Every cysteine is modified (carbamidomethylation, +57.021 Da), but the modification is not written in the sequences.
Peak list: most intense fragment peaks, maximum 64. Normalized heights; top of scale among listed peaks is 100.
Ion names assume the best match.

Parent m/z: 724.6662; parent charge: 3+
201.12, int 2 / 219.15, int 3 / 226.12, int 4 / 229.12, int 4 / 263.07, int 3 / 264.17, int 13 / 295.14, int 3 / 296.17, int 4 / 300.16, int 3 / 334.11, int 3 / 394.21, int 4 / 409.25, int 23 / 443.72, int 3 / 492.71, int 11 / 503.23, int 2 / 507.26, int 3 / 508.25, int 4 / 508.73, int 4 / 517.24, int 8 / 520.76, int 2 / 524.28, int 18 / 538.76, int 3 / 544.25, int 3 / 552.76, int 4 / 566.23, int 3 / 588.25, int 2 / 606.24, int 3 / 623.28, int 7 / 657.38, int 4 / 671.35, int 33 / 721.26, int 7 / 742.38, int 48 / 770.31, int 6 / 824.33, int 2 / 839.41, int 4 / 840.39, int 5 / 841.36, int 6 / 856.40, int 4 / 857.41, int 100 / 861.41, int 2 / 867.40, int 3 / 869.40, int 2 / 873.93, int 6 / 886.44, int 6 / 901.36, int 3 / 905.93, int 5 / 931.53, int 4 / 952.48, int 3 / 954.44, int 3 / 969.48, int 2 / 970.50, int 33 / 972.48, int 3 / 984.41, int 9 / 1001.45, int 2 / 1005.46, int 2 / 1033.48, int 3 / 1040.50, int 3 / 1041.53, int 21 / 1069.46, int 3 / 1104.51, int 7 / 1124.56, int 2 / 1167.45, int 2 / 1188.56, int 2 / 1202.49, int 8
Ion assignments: 201.12 int. LD-CO, 226.12 int. PAG, 229.12 int. LD, 263.07 int. DM[Oxidation], 264.17 b2+, 296.17 y2+, 300.16 int. ALD, 334.11 int. DM[Oxidation]A, 409.25 y3+, 443.72 b9-H3PO4++, 492.71 b9++, 507.26 y4-NH3+, 517.24 b10-H3PO4++, 524.28 y4+, 552.76 b11-H3PO4++, 566.23 b10++, 657.38 b7-H3PO4+, 671.35 y5+, 742.38 y6+, 839.41 y7-H2O+, 840.39 y7-NH3+, 857.41 y7+, 886.44 b9-H3PO4+, 905.93 y17-H3PO4++, 970.50 y8+, 984.41 b9+, 1033.48 b10-H3PO4+, 1041.53 y9+, 1104.51 b11-H3PO4+, 1202.49 b11+
Ranking: {"MK[Label:2H(4)]PAGS[Phospho]VNDM[Oxidation]ALDAFDLDR[Label:13C(6)]": 0.99}
Formula: C81[13C]6H137[2H]4N24O34PS2; Matched intensity: 78%; Bond coverage: 10 of 18; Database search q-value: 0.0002; Species: Homo sapiens; Order taken from the database: M1-K2, P3-D9, D18-R19

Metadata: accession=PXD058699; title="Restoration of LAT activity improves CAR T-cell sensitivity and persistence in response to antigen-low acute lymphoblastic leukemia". Sample organism: Homo sapiens. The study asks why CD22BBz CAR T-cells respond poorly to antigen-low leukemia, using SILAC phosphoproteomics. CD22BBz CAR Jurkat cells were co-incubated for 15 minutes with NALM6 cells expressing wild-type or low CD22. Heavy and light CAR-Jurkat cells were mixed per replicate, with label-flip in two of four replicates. SDS/TCEP lysis, SP3 digestion with Lys-C/trypsin, TiO2 then Fe-NTA phosphopeptide enrichment, high-pH C18 fractionation into 12 concatenated fractions; SILAC (light/medium/heavy) analysed on Q Exactive HF-X. Sample details: strain: Jurkat (CD22BBz CAR clone) co-incubated with NALM6; material: cells; time: 15 min co-incubation; extract: phosphopeptides (TiO2 and Fe-NTA enrichment); fraction: high pH fraction 11. Protease used: trypsin. How were the spectra acquired? On Q Exactive HF-X, using HCD.